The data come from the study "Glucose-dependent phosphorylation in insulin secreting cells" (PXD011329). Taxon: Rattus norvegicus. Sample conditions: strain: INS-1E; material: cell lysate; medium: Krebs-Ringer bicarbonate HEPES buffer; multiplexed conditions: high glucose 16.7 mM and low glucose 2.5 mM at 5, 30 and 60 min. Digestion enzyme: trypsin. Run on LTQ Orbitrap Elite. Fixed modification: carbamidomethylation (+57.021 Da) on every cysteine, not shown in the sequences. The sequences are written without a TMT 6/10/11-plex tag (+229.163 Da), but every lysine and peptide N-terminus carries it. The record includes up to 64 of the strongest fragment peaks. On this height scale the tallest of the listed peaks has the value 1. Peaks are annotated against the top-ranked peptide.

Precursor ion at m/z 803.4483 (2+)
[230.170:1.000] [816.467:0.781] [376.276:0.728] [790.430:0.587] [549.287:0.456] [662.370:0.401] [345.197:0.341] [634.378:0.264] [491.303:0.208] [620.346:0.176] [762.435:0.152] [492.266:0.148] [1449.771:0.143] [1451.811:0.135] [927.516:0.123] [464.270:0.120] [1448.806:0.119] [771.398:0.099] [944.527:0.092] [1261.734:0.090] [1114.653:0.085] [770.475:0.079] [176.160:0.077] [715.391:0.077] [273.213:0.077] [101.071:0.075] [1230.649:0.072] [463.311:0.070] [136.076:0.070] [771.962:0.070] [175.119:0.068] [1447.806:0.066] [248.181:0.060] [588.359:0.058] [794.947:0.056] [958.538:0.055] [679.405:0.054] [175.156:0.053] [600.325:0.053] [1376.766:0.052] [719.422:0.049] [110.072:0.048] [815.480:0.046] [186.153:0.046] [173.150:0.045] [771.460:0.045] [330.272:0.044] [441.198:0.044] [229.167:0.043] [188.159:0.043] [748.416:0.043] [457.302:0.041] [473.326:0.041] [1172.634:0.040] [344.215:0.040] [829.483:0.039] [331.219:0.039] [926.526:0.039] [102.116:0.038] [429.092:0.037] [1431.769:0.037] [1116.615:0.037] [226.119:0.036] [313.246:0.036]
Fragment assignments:
- whole tag, 230.170
- y5+, 816.467
- y1+, 376.276
- b5+, 790.430
- b3+, 549.287
- b4+, 662.370
- b1+, 345.197
- a4+, 634.378
- y2+, 491.303
- y3+, 620.346
- a5+, 762.435
- b2+, 492.266
- a2+, 464.270
- y6+, 944.527
- imm(Q), 101.071
- int. PVED, 441.198
- int. QP, 226.119
Rank 1: DFGIQPVEDK (firm)
Mods: only the fixed ones
Calculated monoisotopic mass: 1604.8816 Da
Bond coverage: 8 of 9
Source protein: Ataxin 7-like 3B (Atxn7l3b, A0ABK0L834)
Position in protein: 58-67
Neutral mass: 1604.882 Da